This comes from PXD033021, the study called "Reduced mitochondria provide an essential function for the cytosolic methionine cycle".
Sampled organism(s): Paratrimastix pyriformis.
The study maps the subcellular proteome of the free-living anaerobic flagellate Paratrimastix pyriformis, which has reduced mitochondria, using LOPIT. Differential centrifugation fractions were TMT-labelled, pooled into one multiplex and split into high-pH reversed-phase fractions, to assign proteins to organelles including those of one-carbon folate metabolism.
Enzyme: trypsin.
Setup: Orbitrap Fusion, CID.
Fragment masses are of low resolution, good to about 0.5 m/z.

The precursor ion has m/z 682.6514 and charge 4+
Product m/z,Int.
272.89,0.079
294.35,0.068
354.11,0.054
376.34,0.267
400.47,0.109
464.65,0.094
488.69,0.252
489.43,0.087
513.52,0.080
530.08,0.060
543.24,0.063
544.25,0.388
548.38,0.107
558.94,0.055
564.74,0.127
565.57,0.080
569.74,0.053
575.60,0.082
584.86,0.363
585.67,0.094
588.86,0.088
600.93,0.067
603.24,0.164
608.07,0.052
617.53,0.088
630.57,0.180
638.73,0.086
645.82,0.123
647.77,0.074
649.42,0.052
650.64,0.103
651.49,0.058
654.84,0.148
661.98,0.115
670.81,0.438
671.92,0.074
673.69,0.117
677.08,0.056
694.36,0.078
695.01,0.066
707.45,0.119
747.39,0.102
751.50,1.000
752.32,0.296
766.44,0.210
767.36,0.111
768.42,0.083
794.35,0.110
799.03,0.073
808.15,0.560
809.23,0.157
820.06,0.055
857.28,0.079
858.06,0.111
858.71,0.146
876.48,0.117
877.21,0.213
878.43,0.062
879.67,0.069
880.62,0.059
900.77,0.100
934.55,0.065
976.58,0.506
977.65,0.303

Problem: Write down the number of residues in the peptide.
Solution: Residues: 17.

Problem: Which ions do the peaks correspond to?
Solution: b9 2+ at 751.50, b10 2+ at 808.15, y6 at 976.58, y9 2+ at 670.81, b11 3+ at 584.86, y6 M+1 at 977.65, y1 at 376.34, y4 at 766.44, b7 2+ at 630.57, y3 at 603.24, b6 2+ at 564.74, b11 2+ at 876.48, y4 M+1 at 767.36, b3 2+ at 400.47, b15 3+ at 747.39, y13 2+ at 900.77, y2 at 489.43, b8 2+ at 694.36, y5 at 879.67, b1 2+ at 294.35

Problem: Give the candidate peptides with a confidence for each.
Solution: (tmt)-K(tmt)IVEEAMQNIHPIYNIK(tmt) - 99%

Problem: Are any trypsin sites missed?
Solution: Yes; the enzyme missed 1, after K1.

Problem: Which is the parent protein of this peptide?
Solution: KRR1 small subunit processome component (PAPYR_3684, A0ABQ8UPA3), residues 203 to 219.

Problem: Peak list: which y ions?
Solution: y1, y2, y3, y4, y5, y6, y9 and y13.

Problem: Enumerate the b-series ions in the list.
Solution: b1, b3, b6, b7, b8, b9, b10, b11 and b15.